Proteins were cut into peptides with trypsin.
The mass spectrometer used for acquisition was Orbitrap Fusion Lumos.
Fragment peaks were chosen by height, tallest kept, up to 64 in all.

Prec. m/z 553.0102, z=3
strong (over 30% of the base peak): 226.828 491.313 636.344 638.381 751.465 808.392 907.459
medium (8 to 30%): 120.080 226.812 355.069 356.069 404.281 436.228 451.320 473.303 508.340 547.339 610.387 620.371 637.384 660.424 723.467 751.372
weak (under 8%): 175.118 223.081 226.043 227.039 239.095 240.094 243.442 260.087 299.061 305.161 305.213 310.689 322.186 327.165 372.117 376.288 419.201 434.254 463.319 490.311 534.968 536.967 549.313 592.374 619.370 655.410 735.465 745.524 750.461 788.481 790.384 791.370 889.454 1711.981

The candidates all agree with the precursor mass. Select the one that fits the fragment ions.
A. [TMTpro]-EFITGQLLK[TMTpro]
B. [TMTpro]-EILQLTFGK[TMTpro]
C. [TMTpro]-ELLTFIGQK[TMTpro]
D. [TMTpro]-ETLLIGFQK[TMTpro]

[TMTpro]-EILQLTFGK[TMTpro], labeled B. Ion types: b and y; matched: 2 for A, 7 for B, 4 for C and 2 for D.

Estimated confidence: 0.99
Fragment annotation: y3-NH3 = 638.381 | y2-NH3 = 491.313 | Imm-F = 120.080 | b2 = 547.339 | y2 = 508.340 | y1 = 451.320 | b3 = 660.424 | b4 = 788.481 | y3 = 655.410 | b1 = 434.254 | whole tag = 305.213
Probably co-isolated: [TMTpro]-VSFIVGDSLNFR/3 at m/z 553.31, with y1 = 175.118 | y2 = 322.186 | y3 = 436.228 | y4 = 549.313 | y5 = 636.344 | y6 = 751.372 | b4 = 751.465 | y7 = 808.392 | y8 = 907.459